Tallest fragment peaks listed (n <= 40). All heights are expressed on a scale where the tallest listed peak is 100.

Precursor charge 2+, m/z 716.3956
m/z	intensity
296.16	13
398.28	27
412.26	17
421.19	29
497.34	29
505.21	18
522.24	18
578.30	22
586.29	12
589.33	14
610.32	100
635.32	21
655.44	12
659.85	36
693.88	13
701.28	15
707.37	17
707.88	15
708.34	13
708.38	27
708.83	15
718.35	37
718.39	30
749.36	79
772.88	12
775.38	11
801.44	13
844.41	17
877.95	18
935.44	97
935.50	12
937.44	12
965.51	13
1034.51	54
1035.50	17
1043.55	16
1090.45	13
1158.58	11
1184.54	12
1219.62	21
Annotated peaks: {"398.28": "b3+", "421.19": "y3+", "497.34": "b4+", "505.21": "y4-NH3+", "522.24": "y4+", "610.32": "y9++", "635.32": "y5+", "659.85": "y10++", "707.88": "p-NH3++", "749.36": "y6+", "935.44": "y7+", "1034.51": "y8+", "1219.62": "y9+"}
Peptide: LVK[+57.0215]VWNLTNC[+57.0215]K
Assignment confidence: 90%
Lower-ranked matches: none found
Mods: carbamidomethylation on K3 and carbamidomethylation on C10
Elemental formula: C64H106N18O17S
Calculated mass: 1430.7704 Da
Matched intensity: 56%
Backbone bonds with an ion: 8 of 10
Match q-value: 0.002
Measured neutral mass: 1430.777 Da

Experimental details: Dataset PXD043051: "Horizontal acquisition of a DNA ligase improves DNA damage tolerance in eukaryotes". The biological material was derived from Adineta vaga. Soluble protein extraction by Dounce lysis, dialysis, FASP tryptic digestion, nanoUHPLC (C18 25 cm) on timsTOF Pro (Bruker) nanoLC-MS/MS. Protease: trypsin. Instrument used: timsTOF Pro.